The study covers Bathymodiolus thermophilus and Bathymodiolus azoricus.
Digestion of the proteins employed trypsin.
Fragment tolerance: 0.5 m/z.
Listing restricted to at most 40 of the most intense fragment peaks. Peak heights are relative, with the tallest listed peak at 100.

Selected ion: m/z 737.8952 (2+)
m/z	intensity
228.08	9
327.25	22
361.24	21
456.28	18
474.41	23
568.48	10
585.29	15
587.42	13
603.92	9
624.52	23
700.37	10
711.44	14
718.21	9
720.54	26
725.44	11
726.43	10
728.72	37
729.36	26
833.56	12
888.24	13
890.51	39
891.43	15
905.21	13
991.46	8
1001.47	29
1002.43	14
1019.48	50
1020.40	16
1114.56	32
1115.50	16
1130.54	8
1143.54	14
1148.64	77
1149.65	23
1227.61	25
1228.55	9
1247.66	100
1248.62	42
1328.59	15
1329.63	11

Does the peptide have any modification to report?
None to report.

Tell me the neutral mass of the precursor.
Neutral mass = 2 × (m/z − 1.00728) = 1473.776 Da.

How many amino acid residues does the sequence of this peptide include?
It contains 13 residues.

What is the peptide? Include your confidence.
NIVEEGDMIILTK, 99%

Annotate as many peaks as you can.
ion	m/z
y3	361.24
y4	474.41
y5	587.42
y7	833.56
y8	890.51
y9	1019.48
y10	1148.64
y11	1247.66
y11²⁺	624.52
b2	228.08
b3	327.25
b4	456.28
b5	585.29
b8	888.24
b9	1001.47
b10	1114.56
b11	1227.61
b12	1328.59
y6-H2O	700.37
y10-H2O	1130.54
prec-H2O²⁺	728.72
y8 isotope	891.43
b9 isotope	1002.43
y9 isotope	1020.40
b10 isotope	1115.50
y10 isotope	1149.65
b11 isotope	1228.55
y11 isotope	1248.62
b12 isotope	1329.63

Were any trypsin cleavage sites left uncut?
Missed cleavages: none.